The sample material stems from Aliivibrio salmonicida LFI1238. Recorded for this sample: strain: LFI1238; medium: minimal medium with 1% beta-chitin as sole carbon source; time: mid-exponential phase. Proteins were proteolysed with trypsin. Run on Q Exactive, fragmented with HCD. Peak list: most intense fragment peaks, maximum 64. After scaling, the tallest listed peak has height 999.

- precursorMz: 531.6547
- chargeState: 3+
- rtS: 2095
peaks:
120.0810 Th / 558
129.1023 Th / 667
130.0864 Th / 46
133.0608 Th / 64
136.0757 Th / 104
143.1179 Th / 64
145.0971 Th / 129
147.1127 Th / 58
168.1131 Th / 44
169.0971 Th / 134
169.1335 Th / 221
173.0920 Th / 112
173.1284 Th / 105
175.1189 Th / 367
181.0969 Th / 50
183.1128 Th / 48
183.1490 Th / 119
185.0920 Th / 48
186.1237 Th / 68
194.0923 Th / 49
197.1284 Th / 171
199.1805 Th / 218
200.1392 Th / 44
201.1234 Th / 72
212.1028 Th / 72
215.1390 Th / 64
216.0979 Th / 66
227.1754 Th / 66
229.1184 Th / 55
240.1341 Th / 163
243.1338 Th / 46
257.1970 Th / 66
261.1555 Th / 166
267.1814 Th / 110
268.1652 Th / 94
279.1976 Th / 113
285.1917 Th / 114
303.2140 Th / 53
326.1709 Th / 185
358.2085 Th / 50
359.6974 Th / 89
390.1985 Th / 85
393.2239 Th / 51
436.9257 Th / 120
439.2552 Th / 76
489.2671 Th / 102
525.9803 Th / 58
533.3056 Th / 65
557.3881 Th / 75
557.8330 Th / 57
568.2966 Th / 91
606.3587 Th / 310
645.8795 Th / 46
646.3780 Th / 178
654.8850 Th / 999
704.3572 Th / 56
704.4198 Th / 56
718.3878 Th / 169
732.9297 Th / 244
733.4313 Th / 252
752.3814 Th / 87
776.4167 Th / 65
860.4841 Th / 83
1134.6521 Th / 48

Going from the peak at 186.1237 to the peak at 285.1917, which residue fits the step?
Observed difference: 99.0680. Matching residue: valine (V). Residue mass: 99.0684.

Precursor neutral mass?
In daltons, 1591.942, from (m/z − 1.00728) × 3.

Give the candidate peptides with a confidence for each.
KGVPPSLIEDILRR
P(correct): 0.99

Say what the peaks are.
y11(2+) 654.8850 | y1 175.1189 | y10(2+) 606.3587 | y13(2+) 13C 733.4313 | y13(2+) 732.9297 | y11-NH3(2+) 646.3780 | b2-NH3 169.0971 | y11(3+) 436.9257 | b3 285.1917 | y4(2+) 279.1976 | b3-H2O 267.1814 | b3-NH3 268.1652 | y4 557.3881 | b2 186.1237 | a3 257.1970 | prec-NH3(3+) 525.9803 | y9(2+) 557.8330 | y12(2+) 704.4198 | b4-NH3(2+) 183.1128 | y11-H2O(2+) 645.8795 | b2-H2O 168.1131